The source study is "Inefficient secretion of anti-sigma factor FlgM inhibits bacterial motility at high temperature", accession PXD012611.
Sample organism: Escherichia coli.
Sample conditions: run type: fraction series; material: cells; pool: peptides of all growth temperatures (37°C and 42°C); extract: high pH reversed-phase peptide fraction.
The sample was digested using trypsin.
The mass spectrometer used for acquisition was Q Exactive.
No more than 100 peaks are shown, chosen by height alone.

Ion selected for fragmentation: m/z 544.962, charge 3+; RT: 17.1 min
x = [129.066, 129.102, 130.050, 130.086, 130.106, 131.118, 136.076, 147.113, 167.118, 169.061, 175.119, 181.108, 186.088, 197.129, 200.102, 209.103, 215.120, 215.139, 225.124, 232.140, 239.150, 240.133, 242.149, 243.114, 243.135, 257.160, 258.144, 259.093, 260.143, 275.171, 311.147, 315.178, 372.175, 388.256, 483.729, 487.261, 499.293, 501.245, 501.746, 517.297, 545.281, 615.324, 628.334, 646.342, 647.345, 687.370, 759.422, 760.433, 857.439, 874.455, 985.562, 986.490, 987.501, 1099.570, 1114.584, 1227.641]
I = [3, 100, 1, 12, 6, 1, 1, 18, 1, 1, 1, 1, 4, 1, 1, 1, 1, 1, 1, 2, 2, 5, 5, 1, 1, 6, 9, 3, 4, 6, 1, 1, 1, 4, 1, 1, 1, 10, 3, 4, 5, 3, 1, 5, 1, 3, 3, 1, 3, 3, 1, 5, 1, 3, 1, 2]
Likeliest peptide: MKTRTQQIEELQK
Chance of being right: 0.99
Formula: C68H121N21O23S
Matched intensity: 73%
Backbone bonds with an ion: 7 of 12
Protein match: Isocitrate lyase (aceA, P0A9G6)
Position in protein: 1-13
Taxon: Escherichia coli
Measured neutral mass: 1631.864 Da
Stretches of unproven order: M1-K2, T3-R4, T5-Q7
Peak annotations:
mz,ion
147.113,y1
275.171,y2
388.256,y3
646.342,y5
759.422,y6
687.370,y11^2
260.143,b2
517.297,b4
874.455,b7
129.102,y1-H2O
130.086,y1-NH3
257.160,y2-H2O
258.144,y2-NH3
499.293,y4-H2O
628.334,y5-H2O
243.114,b2-NH3
857.439,b7-NH3
1099.570,b9-NH3
372.175,IEE internal
487.261,TRTQ internal
130.106,y1-H2O+i
647.345,y5+i